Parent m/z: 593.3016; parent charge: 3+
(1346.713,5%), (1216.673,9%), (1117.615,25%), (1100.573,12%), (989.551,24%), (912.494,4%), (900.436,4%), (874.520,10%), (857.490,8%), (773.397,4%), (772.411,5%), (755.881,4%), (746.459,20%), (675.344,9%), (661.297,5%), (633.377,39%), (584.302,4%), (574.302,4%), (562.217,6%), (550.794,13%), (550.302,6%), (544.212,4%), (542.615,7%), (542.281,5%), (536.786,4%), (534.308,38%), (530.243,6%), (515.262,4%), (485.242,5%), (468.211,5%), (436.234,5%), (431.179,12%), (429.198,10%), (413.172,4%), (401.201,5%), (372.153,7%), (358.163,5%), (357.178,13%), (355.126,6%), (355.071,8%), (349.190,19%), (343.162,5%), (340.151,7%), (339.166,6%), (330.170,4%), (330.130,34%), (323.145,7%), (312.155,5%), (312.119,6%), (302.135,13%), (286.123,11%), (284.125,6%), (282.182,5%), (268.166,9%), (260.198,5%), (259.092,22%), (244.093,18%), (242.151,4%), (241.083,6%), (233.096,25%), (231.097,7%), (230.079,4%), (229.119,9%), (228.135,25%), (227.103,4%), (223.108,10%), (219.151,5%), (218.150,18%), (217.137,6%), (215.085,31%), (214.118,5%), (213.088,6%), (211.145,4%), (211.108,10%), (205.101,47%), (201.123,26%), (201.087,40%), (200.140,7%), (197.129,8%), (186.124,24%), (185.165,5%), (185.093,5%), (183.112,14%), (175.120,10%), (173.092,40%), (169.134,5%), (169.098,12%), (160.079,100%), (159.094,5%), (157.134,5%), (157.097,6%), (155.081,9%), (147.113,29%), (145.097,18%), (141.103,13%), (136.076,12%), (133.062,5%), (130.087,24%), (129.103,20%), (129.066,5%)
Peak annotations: y1 147.11 | y2 218.15 | y3 349.19 | y4 534.31 | y5 633.38 | y6 746.46 | y7 874.52 | y8 989.55 | y9 1117.62 | y10 1216.67 | y13²⁺ 773.40 | b2 233.10 | b5 562.22 | y1-H2O 129.10 | y1-NH3 130.09 | y2-H2O 200.14 | y2-NH3 201.12 | y7-NH3 857.49 | y9-NH3 1100.57 | y9-H2O²⁺ 550.30 | y9-NH3²⁺ 550.79 | b2-H2O 215.09 | b3-H2O 286.12 | b5-H2O 544.21 | a2 205.10 | int(TAE-H2O) 284.13 | int(TAE) 302.14 | int(AEE-H2O) 312.12 | int(AEE) 330.13 | int(EVQ-H2O) 339.17 | int(EEV-H2O) 340.15 | int(VQD) 343.16 | int(EVQ) 357.18 | int(EEV) 358.16 | int(QDQ) 372.15 | int(AEEV) 429.20 | int(TAEE) 431.18 | y2+i 219.15
Possible peptides:
* MTAEEVQDQIVK[+57.0215]MAK - 0.90
PTMs: carbamidomethylation on K12 | Calculated mass: 1776.8750 Da | Matched intensity: 49% | Bond coverage: 11 of 14 | From protein: Small ribosomal subunit protein uS15 (rps-13, P51404) | Protein positions: 28-42 | Species: Caenorhabditis elegans | Residues the ladder does not order: M1-T2, A3-E5

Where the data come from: The study covers Caenorhabditis elegans and Homo sapiens. The proteins were cleaved with trypsin. Data were collected with HCD fragmentation on Q Exactive HF.